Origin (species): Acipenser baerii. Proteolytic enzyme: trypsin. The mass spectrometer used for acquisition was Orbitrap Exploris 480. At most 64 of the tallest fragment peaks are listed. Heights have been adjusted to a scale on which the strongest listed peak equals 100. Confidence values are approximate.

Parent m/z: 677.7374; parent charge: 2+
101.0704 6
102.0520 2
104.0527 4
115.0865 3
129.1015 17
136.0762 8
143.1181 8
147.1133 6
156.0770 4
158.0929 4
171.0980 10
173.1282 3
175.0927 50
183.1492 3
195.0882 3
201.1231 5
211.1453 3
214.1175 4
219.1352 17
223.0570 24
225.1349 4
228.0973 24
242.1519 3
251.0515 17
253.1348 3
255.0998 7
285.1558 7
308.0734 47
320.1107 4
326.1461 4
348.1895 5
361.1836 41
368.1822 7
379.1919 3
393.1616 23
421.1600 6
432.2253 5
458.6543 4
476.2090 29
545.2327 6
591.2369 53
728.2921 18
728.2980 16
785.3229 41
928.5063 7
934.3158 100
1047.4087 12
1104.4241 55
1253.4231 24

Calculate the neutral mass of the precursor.
1353.460 Da, i.e. (m/z − 1.00728) × 2.

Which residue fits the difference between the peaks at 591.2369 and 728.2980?
Gap of 137.0611 observed, consistent with residue mass 137.0589 for histidine (H).

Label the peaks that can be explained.
934.3158 is y8, 1104.4241 is y10, 591.2369 is y5, 308.0734 is b3, 785.3229 is y7, 361.1836 is y3, 476.2090 is y4, 1253.4231 is y11, 223.0570 is a2, 393.1616 is y7^2, 251.0515 is b2, 728.2980 is y6, 1047.4087 is y9, 421.1600 is b4, 458.6543 is y8-H2O^2, 320.1107 is int C(mmts)GL, 158.0929 is y1-NH3, 195.0882 is int GH

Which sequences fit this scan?
#1 TC(mmts)GLC(mmts)GHN(deam)DGER (confident, 99%)

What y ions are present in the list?
y3, y4, y5, y6, y7, y8, y9, y10 and y11.